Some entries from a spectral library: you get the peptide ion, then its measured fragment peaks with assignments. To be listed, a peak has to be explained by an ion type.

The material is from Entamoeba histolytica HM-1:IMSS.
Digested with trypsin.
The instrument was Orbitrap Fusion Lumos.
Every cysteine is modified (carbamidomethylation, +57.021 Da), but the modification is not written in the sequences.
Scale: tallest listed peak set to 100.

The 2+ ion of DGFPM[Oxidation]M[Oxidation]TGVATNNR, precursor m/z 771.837
175.119: 10 "y1+";
245.096: 26 "int(PM[Oxidation])";
289.162: 3 "y2+";
320.123: 4 "b3+";
392.131: 12 "int(PM[Oxidation]M[Oxidation])";
403.204: 6 "y3+";
493.179: 5 "int(PM[Oxidation]M[Oxidation]T)";
504.252: 13 "y4+";
531.753: 3 "y10-CH4SO++";
557.276: 3 "y5-H2O+";
563.752: 9 "y10++";
575.289: 34 "y5+";
580.280: 65 "y11-CH4SO++";
603.273: 10 "y11-H2O++";
612.278: 100 "y11++";
649.268: 4 "int(PM[Oxidation]M[Oxidation]TGV)";
674.359: 6 "y6+";
731.379: 32 "y7+";
814.416: 4 "y8-H2O+";
832.426: 31 "y8+";
915.463: 22 "y9-CH4SO+";
979.462: 21 "y9+";
1062.500: 9 "y10-CH4SO+";
1126.502: 6 "y10+";
1159.551: 20 "y11-CH4SO+";
1223.553: 9 "y11+"
Match confidence: 99%

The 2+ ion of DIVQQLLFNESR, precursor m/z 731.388
175.119: 11 "y1+";
185.165: 11 "int(IV-CO)";
201.123: 100 "a2+";
211.108: 6 "b2-H2O+";
213.160: 5 "int(IV)";
228.134: 30 "int(VQ)";
229.118: 76 "b2+";
242.150: 5 "int(QL)";
257.125: 15 "int(QQ)";
262.152: 18 "y2+";
328.187: 19 "b3+";
356.193: 14 "int(VQQ)";
391.194: 7 "y3+";
456.245: 7 "b4+";
505.235: 26 "y4+";
558.793: 17 "y9-H2O++";
584.304: 8 "b5+";
652.305: 62 "y5+";
697.388: 7 "b6+";
765.388: 69 "y6+";
878.472: 68 "y7+";
988.521: 8 "y8-H2O+";
989.506: 13 "y8-NH3+";
1006.531: 70 "y8+";
1117.563: 19 "y9-NH3+";
1134.589: 57 "y9+";
1233.657: 18 "y10+"
Match confidence: 99%

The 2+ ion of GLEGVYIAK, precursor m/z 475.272
102.055: 19 "Imm-E";
129.102: 27 "y1-H2O+";
130.086: 16 "y1-NH3+";
136.076: 67 "Imm-Y";
143.118: 100 "a2+";
147.113: 30 "y1+";
171.113: 27 "b2+";
200.140: 5 "y2-H2O+";
218.150: 20 "y2+";
286.139: 8 "int(EGV)";
320.160: 10 "int(GVY)";
331.234: 10 "y3+";
449.203: 6 "int(EGVY)";
494.297: 11 "y4+";
650.386: 19 "y6+";
761.418: 7 "y7-H2O+";
779.428: 27 "y7+"
Match confidence: 99%